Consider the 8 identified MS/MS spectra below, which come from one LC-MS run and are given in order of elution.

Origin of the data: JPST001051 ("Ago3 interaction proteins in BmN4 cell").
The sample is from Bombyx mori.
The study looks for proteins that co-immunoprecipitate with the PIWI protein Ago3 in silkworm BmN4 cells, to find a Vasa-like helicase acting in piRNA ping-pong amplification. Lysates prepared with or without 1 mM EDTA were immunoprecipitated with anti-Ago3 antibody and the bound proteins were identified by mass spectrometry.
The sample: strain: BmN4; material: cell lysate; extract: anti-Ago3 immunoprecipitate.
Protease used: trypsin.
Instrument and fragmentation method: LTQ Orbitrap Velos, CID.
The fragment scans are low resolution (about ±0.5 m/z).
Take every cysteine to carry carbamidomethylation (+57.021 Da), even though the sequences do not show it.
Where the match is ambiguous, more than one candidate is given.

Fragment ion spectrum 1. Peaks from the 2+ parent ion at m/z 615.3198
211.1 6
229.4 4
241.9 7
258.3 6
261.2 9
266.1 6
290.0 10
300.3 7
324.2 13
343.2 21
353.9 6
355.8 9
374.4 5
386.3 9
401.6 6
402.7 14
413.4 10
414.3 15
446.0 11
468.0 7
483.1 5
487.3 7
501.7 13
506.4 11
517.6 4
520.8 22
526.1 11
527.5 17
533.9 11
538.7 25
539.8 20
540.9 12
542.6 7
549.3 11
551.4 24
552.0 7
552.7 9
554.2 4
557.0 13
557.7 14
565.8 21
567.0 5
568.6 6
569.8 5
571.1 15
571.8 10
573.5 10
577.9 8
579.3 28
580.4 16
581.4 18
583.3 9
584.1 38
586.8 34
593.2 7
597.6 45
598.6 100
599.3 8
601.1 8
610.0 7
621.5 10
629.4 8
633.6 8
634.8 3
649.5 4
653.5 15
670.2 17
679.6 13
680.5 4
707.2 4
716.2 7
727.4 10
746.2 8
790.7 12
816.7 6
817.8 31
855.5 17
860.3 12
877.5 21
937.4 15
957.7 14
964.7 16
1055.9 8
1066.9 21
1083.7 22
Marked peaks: 343.2 b3 +VEN, 414.3 b4 +A, 1083.7 b9, 211.1 b2-H2O, 386.3 a4, 551.4 y4 or b5
Plausible peptides: {"VENAHKEFQK": "95%"}
Modifications: none | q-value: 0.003 | Measured neutral mass: 1228.625 Da | Stretches of unproven order: V1-N3, H5-Q9

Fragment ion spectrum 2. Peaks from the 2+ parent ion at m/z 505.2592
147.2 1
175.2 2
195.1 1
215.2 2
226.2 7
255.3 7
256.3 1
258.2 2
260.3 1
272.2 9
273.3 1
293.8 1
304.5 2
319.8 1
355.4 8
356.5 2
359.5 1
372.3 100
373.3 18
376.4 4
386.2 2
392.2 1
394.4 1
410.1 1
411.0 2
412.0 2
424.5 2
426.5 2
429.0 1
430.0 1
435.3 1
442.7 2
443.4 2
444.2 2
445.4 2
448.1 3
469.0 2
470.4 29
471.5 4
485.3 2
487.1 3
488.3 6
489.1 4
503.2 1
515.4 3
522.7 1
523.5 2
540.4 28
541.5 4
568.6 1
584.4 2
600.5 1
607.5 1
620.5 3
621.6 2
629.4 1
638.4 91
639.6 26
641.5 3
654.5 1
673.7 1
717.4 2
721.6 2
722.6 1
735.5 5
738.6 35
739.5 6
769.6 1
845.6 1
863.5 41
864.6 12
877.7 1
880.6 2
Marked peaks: 372.3 y3 +PQQ, 443.4 y4 +A, 540.4 y5 +P, 641.5 y6 +T, 738.6 y7 +P, 448.1 y8^2+ +R, 272.2 b2 +DR, 470.4 b4 +PT, 638.4 b6 +PA, 735.5 b7 +P, 863.5 b8 +Q, 355.4 y3-NH3, 523.5 y5-NH3, 255.3 b2-NH3, 620.5 b6-H2O, 356.5 y3-NH3 13C, 373.3 y3 13C, 471.5 b4 13C, 541.5 y5 13C, 639.6 b6 13C, 739.5 y7 13C, 864.6 b8 13C
Plausible peptides: {"DRPTPAPQQ": "99%"}
Modifications: none | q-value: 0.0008 | Measured neutral mass: 1008.504 Da | Stretches of unproven order: none

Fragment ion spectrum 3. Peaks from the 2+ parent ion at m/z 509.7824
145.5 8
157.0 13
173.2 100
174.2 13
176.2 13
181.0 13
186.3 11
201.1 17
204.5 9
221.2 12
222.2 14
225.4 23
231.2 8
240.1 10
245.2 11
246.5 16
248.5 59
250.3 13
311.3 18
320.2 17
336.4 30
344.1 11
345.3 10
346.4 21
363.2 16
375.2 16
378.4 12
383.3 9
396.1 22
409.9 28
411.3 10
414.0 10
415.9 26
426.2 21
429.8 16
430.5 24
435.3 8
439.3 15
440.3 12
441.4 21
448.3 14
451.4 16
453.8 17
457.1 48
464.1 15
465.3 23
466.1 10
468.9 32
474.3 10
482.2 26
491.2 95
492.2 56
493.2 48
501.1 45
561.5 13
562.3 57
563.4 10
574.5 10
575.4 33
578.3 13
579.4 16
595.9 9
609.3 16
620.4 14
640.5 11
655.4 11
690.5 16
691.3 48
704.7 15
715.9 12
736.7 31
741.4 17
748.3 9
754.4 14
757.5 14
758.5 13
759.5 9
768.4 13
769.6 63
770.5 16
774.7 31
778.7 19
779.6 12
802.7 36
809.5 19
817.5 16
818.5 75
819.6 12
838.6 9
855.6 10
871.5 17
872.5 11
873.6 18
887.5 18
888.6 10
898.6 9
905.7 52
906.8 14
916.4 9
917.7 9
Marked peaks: 248.5 y2 +TK, 448.3 y4 +SI, 562.3 y5 +N, 690.5 y6 +Q, 818.5 y7 +Q, 905.7 y8 +S, 201.1 b2 +IS, 231.2 y2-NH3, 311.3 b3-H2O, 439.3 b4-H2O, 754.4 b7-NH3, 173.2 a2, 501.1 precursor-H2O^2+, 563.4 y5 13C, 819.6 y7 13C, 906.8 y8 13C
Plausible peptides: {"ISQQNSITK": "90%"}
Modifications: none | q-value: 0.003 | Measured neutral mass: 1017.550 Da | Stretches of unproven order: S6-I7, T8-K9

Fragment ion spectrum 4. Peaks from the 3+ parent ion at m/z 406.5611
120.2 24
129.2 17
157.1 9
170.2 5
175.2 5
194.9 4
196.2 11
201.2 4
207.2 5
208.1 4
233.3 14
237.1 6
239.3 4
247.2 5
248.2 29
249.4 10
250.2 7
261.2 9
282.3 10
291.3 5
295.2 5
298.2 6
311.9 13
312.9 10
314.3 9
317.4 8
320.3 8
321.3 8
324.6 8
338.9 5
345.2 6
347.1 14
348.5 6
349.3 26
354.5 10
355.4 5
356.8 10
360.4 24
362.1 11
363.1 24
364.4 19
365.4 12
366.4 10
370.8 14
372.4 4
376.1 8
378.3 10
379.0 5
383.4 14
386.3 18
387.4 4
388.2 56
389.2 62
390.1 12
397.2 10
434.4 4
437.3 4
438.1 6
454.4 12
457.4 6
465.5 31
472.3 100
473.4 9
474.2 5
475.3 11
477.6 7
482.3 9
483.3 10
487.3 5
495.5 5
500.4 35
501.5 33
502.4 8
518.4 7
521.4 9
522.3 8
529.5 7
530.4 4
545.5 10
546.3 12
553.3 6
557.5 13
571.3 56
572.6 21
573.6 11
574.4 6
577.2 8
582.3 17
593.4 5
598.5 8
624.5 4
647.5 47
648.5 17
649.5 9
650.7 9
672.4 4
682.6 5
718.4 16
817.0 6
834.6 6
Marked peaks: 248.2 y2 +TK, 472.3 y4 +SH, 571.3 y5 +V, 718.4 y6 +F, 545.5 y11^2+, 500.4 b6, 647.5 b7 +F, 553.3 y5-H2O, 482.3 b6-H2O, 129.2 y1-H2O or b3^2+, 120.2 immonium F, 473.4 y4 13C, 648.5 b7 13C
Plausible peptides: {"KGAGSVFVSHTK": "99%"}
Modifications: none | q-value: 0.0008 | Measured neutral mass: 1216.661 Da | Stretches of unproven order: G2-V6, S9-H10, T11-K12

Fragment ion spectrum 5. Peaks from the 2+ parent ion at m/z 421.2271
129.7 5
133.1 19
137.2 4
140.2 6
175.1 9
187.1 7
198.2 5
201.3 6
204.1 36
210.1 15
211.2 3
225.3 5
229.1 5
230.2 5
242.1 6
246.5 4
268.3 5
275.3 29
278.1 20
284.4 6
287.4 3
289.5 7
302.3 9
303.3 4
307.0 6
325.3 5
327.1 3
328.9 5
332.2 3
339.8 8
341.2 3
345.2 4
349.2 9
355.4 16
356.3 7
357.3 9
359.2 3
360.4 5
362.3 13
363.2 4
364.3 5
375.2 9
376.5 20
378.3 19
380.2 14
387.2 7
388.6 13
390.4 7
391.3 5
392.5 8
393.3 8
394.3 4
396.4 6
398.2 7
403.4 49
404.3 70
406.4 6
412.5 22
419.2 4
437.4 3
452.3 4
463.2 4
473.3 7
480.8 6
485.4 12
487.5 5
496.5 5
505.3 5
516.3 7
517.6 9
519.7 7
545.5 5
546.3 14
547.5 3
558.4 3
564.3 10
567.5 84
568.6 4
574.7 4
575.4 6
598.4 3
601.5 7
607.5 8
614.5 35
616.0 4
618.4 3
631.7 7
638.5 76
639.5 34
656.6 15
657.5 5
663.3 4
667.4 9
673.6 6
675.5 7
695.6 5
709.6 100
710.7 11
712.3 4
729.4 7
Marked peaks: 133.1 y1 +N, 204.1 y2 +A, 275.3 y3 +A, 388.6 y4 +I, 485.4 y5 +P, 614.5 y6 +E, 357.3 b3 +VQE, 567.5 b5 +PI, 638.5 b6 +A, 709.6 b7 +A, 210.1 b2-H2O, 412.5 precursor-H2O^2+, 568.6 b5 13C, 639.5 b6 13C, 710.7 b7 13C
Plausible peptides: {"VQEPIAAN": "99%"}
Modifications: none | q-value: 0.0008 | Measured neutral mass: 840.440 Da | Stretches of unproven order: V1-Q2

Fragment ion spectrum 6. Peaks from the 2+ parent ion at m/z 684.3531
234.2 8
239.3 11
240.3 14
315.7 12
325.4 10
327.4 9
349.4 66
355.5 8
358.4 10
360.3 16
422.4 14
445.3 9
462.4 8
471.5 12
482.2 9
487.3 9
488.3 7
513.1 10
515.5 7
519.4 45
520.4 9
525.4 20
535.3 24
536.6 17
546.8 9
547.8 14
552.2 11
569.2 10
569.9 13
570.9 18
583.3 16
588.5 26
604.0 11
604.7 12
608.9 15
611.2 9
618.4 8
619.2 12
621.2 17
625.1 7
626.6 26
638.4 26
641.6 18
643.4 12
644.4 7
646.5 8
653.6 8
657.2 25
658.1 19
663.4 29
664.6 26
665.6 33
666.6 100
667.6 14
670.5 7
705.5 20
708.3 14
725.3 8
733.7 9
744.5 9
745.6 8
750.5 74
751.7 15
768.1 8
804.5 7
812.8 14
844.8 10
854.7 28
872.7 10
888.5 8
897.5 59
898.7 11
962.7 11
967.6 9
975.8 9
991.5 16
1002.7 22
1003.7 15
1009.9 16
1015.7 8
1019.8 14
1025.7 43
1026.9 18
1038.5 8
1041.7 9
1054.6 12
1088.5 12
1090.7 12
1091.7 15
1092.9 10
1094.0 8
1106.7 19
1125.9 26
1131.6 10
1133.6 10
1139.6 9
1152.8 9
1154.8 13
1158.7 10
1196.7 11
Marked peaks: 349.4 y3 +SSR, 462.4 y4 +I, 519.4 y5 +G, 663.4 y7 +GS, 750.5 y8 +S, 897.5 y9 +F, 1025.7 y10 +Q, 471.5 b4, 618.4 b5 +F, 705.5 b6 +S, 1106.7 b11, 588.5 y6-H2O, 646.5 y7-NH3, 325.4 b3-H2O, 744.5 b7-H2O, 888.5 b9-H2O, 520.4 y5 13C, 751.7 y8 13C, 898.7 y9 13C
Plausible peptides: {"ITQQFSGSGISSR": "99%"}
Modifications: none | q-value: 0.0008 | Measured neutral mass: 1366.692 Da | Stretches of unproven order: I1-Q3, G7-S8, S12-R13

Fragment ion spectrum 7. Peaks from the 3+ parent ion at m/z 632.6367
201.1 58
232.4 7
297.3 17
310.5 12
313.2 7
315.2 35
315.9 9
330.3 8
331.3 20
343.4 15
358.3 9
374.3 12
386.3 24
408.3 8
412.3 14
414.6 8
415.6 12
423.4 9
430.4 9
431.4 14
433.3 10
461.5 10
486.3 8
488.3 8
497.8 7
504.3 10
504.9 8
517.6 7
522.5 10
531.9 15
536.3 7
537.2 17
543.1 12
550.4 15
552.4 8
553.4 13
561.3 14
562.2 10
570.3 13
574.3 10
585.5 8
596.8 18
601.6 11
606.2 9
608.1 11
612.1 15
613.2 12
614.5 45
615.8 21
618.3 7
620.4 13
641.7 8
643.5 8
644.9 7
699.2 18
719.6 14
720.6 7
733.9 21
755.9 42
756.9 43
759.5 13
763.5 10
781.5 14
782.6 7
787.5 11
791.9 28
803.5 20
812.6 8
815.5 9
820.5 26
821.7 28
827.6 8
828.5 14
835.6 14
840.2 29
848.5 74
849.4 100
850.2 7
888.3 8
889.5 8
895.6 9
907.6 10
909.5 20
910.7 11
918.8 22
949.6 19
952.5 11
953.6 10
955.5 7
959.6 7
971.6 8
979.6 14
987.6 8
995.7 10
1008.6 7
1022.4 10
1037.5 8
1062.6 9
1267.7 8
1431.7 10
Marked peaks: 423.4 y3 +LYK, 552.4 y4 +E, 781.5 y6 +TQ, 909.5 y7 +K, 1008.6 y8 +V, 504.9 y8^2+, 755.9 y12^2+, 791.9 y13^2+ +A, 848.5 y14^2+ +N, 201.1 b2 +AE, 315.2 b3 +N, 386.3 b4 +A, 888.3 b8, 987.6 b9 +V, 763.5 y6-H2O, 782.6 y6 13C, 910.7 y7 13C
Plausible peptides: {"AENADEEEVKTQELYK": "99%"}
Modifications: none | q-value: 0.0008 | Measured neutral mass: 1894.888 Da | Stretches of unproven order: A1-E2, D5-E8, T11-Q12, L14-K16

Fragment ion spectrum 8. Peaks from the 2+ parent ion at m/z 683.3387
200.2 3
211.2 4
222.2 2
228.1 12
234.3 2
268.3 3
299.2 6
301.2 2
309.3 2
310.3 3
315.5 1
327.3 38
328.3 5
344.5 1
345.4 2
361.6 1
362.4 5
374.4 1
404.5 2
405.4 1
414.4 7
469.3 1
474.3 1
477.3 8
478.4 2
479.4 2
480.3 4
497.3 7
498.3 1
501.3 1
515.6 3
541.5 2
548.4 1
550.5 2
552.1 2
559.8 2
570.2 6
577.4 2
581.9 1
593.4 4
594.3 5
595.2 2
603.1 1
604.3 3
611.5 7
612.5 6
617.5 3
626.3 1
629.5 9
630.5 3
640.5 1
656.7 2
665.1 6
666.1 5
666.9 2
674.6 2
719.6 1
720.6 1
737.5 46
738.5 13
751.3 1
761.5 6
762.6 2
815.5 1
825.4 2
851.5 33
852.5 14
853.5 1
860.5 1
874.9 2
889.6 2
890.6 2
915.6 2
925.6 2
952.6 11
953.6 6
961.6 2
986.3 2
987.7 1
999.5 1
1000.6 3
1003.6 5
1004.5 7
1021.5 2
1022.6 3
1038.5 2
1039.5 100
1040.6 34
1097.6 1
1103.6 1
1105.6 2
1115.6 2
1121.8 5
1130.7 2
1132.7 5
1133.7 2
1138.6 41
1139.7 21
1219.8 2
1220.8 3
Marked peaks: 234.3 y2 +SK, 477.3 y4 +DQ, 737.5 y6 +PY, 851.5 y7 +N, 952.6 y8 +T, 1039.5 y9 +S, 1138.6 y10 +V, 228.1 b2 +NL, 327.3 b3 +V, 414.4 b4 +S, 629.5 b6 +TN, 889.6 b8 +PY, 1004.5 b9 +D, 1132.7 b10 +Q, 1022.6 y9-NH3, 211.2 b2-NH3, 309.3 b3-H2O, 310.3 b3-NH3, 497.3 b5-H2O, 200.2 a2, 299.2 a3, 478.4 y4 13C, 630.5 b6 13C, 738.5 y6 13C, 852.5 y7 13C, 953.6 y8 13C, 1040.6 y9 13C, 1133.7 b10 13C, 1139.7 y10 13C
Plausible peptides: {"NLVSTNPYDQSK": "99%"}
Modifications: none | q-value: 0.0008 | Measured neutral mass: 1364.663 Da | Stretches of unproven order: N1-L2, P7-Y8, S11-K12